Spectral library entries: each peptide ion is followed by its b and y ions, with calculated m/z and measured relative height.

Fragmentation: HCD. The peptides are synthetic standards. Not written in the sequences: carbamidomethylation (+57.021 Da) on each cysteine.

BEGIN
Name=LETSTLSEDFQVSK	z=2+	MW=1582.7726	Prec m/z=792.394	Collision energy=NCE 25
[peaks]
147.113 7 = y1
234.145 26 = y2
243.134 46 = b2
333.213 11 = y3
344.182 19 = b3
431.214 3 = b4
461.272 6 = y4
470.225 1 = y8 2+
532.261 8 = b5
577.290 6 = y10 2+
608.340 11 = y5
645.345 7 = b6
671.330 12 = y12 2+
723.367 12 = y6
732.377 23 = b7
852.410 23 = y7
939.442 100 = y8
976.447 2 = b9
1052.526 45 = y9
1123.515 2 = b10
1153.573 26 = y10
1240.606 27 = y11
1341.653 46 = y12
1350.642 3 = b12
1470.696 1 = y13
END

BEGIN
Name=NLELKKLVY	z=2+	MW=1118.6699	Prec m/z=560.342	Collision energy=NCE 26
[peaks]
182.081 100 = y1
228.134 73 = b2
281.150 24 = y2
357.177 32 = b3
420.271 6 = b7 2+
446.779 18 = y7 2+
469.805 60 = b8 2+
503.321 27 = y8 2+
522.329 16 = y4
650.424 21 = y5
726.451 12 = b6
763.508 40 = y6
839.535 25 = b7
892.550 69 = y7
938.603 18 = b8
END

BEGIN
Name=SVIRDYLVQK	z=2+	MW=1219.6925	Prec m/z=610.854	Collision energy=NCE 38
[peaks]
147.113 28 = y1
187.108 9 = b2
275.171 11 = y2
374.240 7 = y3
456.293 5 = b4
571.320 22 = b5
734.383 55 = b6
847.467 100 = b7
946.536 48 = b8
1074.594 14 = b9
END

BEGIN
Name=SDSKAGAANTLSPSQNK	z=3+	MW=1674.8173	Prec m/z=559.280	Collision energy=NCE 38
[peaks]
131.081 4 = y2 2+
147.113 8 = y1
203.066 24 = b2
261.156 32 = y2
287.153 27 = y5 2+
290.098 4 = b3
309.148 3 = b7 2+
330.669 7 = y6 2+
344.667 1 = b8 2+
389.214 13 = y3
401.688 4 = b9 2+
418.193 4 = b4
452.212 7 = b10 2+
476.246 41 = y4
489.230 11 = b5
546.252 7 = b6
552.270 1 = b12 2+
573.299 98 = y5
617.289 18 = b7
660.331 100 = y6
688.326 27 = b8
773.415 14 = y7
802.369 20 = b9
874.463 4 = y8
903.417 13 = b10
END

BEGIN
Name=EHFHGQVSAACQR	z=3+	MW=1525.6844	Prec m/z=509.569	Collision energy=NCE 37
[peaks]
175.119 37 = y1
267.109 27 = b2
303.178 11 = y2
368.662 25 = b6 2+
414.177 10 = b3
463.208 30 = y3
534.245 56 = y4
605.282 49 = y5
692.314 100 = y6
736.316 16 = b6
791.383 24 = y7
END

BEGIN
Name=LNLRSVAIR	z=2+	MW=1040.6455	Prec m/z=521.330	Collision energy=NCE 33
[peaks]
175.119 100 = y1
228.134 43 = b2
288.203 6 = y2
341.218 5 = b3
342.214 8 = b6 2+
351.224 4 = y6 2+
359.240 14 = y3
377.732 3 = b7 2+
407.767 14 = y7 2+
458.309 11 = y4
464.788 8 = y8 2+
497.319 12 = b4
545.341 58 = y5
584.352 4 = b5
683.420 13 = b6
754.457 70 = b7
867.541 53 = b8
END

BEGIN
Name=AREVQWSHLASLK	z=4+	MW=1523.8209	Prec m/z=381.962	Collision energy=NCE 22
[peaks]
147.113 12 = y1
179.098 5 = b3 2+
228.146 9 = b2
228.632 2 = b4 2+
260.197 6 = y2
292.661 9 = b5 2+
314.512 2 = y8 3+
334.708 23 = y6 2+
347.229 7 = y3
357.188 50 = b3
378.224 37 = y7 2+
418.266 10 = y4
456.257 56 = b4
460.246 2 = b12 3+
471.264 100 = y8 2+
485.269 4 = y12 3+
531.350 15 = y5
535.293 8 = y9 2+
584.315 12 = b5
584.827 1 = y10 2+
668.409 11 = y6
755.441 13 = y7
END

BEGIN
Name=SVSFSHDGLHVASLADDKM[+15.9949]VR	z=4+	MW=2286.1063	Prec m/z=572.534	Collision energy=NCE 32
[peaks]
175.119 11 = y1
187.108 71 = b2
274.140 14 = b3
274.187 5 = y2
275.163 15 = y4 2+
332.676 61 = y5 2+
390.189 6 = y6 2+
421.223 15 = y3
425.708 10 = y7 2+
453.235 14 = y12 3+
482.250 9 = y8 2+
508.240 2 = b5
509.936 5 = y14 3+
525.766 15 = y9 2+
534.249 15 = b10 2+
548.279 3 = y15 3+
549.318 14 = y4
561.285 43 = y10 2+
583.783 5 = b11 2+
593.965 29 = y16 3+
610.819 22 = y11 2+
619.302 7 = b12 2+
622.971 49 = b18 3+
622.976 49 = y17 3+
662.818 9 = b13 2+
664.345 13 = y5
671.999 19 = y18 3+
679.348 12 = y12 2+
701.009 100 = y19 3+
719.360 12 = b14 2+
735.890 1 = y13 2+
760.326 4 = b7
764.401 12 = y14 2+
779.372 24 = y6
812.392 7 = b16 2+
821.914 18 = y15 2+
850.409 34 = y7
890.444 8 = y16 2+
930.432 8 = b9
933.953 14 = b18 2+
933.960 14 = y17 2+
963.493 10 = y8
1050.525 20 = y9
1067.490 2 = b10
1121.562 24 = y10
1220.630 4 = y11
END